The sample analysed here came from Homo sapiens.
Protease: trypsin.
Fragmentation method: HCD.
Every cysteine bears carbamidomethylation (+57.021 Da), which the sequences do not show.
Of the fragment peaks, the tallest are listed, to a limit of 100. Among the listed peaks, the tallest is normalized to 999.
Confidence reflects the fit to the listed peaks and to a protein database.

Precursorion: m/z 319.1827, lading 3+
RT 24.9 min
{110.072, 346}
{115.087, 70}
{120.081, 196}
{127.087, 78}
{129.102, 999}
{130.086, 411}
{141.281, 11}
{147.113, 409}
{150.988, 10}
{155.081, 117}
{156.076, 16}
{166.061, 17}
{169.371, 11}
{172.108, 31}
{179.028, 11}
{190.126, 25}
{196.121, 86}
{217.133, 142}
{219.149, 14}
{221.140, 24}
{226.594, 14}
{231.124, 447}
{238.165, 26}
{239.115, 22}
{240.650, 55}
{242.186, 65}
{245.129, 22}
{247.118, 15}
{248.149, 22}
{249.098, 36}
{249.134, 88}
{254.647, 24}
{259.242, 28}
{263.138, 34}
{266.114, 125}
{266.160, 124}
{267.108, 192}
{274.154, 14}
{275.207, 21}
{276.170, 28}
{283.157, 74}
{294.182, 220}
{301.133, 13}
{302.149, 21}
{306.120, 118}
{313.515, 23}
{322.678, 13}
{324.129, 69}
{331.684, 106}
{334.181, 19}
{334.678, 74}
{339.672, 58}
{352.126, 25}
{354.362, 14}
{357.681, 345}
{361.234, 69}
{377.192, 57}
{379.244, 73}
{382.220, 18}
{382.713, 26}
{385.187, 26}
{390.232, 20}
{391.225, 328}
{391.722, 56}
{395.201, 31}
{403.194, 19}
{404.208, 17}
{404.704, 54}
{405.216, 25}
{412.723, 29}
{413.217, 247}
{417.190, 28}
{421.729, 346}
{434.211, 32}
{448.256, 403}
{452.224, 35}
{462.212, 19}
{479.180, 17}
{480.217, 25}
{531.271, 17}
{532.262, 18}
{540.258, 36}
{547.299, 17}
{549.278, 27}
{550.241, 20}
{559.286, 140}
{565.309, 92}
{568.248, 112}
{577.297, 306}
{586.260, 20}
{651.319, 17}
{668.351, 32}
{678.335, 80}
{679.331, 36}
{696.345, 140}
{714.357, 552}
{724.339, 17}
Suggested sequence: LKHEGPFK (prob. 0.99)
Error: -2.5 ppm
Matched intensity: 74%
Protein's organism: Homo sapiens
What each peak is: 110.072: immonium H, 120.081: immonium F, 127.087: int GP-CO, 129.102: y1-H2O, 130.086: y1-NH3, 147.113: y1, 155.081: int GP, 190.126: b3^2, 196.121: y3^2, 217.133: int PF-CO, 238.165: int KH-CO, 239.115: int HE-CO, 242.186: b2, 245.129: int PF, 249.098: int HE-H2O, 254.647: b4^2, 266.160: int KH, 267.108: int HE, 274.154: b5-H2O^2, 276.170: y2-H2O, 283.157: b5^2, 294.182: y2, 302.149: int GPF, 306.120: int HEG-H2O, 322.678: b6-H2O^2, 324.129: int HEG, 331.684: b6^2, 357.681: y6^2, 361.234: b3-H2O, 377.192: int KHE-H2O, 379.244: b3, 395.201: int KHE, 405.216: b7^2, 412.723: y7-H2O^2, 413.217: y7-NH3^2, 421.729: y7^2, 448.256: y4, 452.224: int KHEG, 547.299: b5-H2O, 559.286: y5-H2O, 565.309: b5, 577.297: y5, 696.345: y6-H2O, 714.357: y6